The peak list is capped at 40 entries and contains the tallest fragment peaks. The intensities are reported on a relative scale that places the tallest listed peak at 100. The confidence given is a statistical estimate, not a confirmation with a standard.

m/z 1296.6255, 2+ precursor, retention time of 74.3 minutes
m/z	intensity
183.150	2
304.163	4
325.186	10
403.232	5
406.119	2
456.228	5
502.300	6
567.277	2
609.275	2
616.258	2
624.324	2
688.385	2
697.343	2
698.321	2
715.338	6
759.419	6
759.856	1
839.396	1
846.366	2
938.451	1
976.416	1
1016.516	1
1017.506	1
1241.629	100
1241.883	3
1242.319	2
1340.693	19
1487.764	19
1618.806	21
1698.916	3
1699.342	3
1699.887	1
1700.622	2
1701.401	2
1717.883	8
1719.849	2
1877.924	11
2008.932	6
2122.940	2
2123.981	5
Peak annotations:
304.163	y2
325.186	internal PIN
403.232	y3
406.119	internal NMC[+57.0215]
456.228	internal PINM
502.300	y4
567.277	b6-NH3
616.258	internal PINMC[+57.0215]
688.385	y5
697.343	b7-H2O
698.321	b7-NH3
715.338	b7
759.419	y6
1016.516	y8
1241.629	y10
1340.693	y11
1487.764	y12
1618.806	y13
1699.887	y14-H2O
1717.883	y14
1877.924	y15
2008.932	y16
First choice: ASTPINMC[+57.0215]VMFVPQQEAWVVER (confidence 99%)
Mods: carbamidomethylation on C8
Chemical formula: C114H178N30O33S3
Intensity explained: 87%
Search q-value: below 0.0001
Protein match: SD03319p (Stoml2, Q8T3K9)
Location: 38-59
Taxon: Drosophila melanogaster
Observed mass: 2591.236 Da

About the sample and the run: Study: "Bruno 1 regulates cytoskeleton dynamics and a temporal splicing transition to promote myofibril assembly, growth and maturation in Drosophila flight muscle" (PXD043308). The sample was sourced from Drosophila melanogaster. The study examines how the CELF family RNA-binding protein Bruno 1 (Bru1) controls myofibril assembly, growth and maturation and a developmental splicing transition in Drosophila indirect flight muscle. Whole-proteome label-free mass spectrometry compared control (w1118) and bru1 mutant (bru1M2) flight muscle at 72 h after puparium formation and in 1-day adults, with 4 biological replicates per genotype, alongside mRNA-Seq. Conditions of this sample: material: flight muscle. Proteolytic enzyme: trypsin. Fragmentation: HCD; instrument: Q Exactive HF.